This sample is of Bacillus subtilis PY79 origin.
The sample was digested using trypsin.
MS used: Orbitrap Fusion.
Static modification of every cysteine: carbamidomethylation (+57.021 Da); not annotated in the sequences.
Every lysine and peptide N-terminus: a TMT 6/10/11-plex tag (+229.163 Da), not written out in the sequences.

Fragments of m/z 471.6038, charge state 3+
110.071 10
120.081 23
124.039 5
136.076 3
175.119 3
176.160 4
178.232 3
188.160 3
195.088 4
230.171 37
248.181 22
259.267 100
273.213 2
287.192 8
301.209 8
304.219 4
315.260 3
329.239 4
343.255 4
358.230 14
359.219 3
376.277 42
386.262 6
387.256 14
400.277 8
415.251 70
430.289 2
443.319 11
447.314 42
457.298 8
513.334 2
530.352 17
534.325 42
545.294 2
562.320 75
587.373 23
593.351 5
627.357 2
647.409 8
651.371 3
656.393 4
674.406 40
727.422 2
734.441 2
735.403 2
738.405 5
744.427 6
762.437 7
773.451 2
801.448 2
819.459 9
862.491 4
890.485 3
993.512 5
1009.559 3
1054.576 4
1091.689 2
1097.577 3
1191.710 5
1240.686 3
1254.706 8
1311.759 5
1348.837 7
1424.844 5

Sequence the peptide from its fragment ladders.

Neutral precursor mass: 1411.790 Da, from m/z 471.6038 at charge 3+.

Reading from the C-terminal end, the y series starts at water plus a proton (19.018):
y1 376.277: +357.259 = K(+229.16)
y2 447.314: +71.037 = A
y4 651.371: +204.057 = a gap that fits G + M(+15.99) (order open)
y5 738.405: +87.034 = S
From the end of the y ladder to the whole peptide (MH+): 674.39 = a gap, not read here

b ions read from the N-terminal end; the starting point is a proton (1.007):
b1 287.192: +286.185 = G with the terminal +229.16
b2 415.251: +128.059 = Q
b3 562.320: +147.069 = F
b5 762.437: +200.117 = a gap that fits L/I + S, or T + V (order open)
b6 819.459: +57.022 = G
MH+ minus water minus the last b ion: 575.33 = a gap, not read here

Across the two ladders, b 562.320 to the complement of y 738.405: 113.08 = L/I
Across the two ladders, b 819.459 to the complement of y 447.314: 147.03 = M(+15.99)

The matched peptide reads GQFISGM[+15.9949]AK and has a calculated mass of 1411.790 Da. Telling L from I takes more than these masses.

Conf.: 0.99
Peak identities: immonium F 120.081, intact tag 230.171, b_1 287.192, y_1 376.277, a_2 387.256, b_2 415.251, y_2-17 430.289, y_2 447.314, y_3-64 530.352, a_3 534.325, b_3-17 545.294, b_3 562.320, y_4-64 587.373, y_4 651.371, y_5-64 674.406, a_5 734.441, y_5 738.405, b_5-18 744.427, b_5 762.437, b_6-18 801.448, b_6 819.459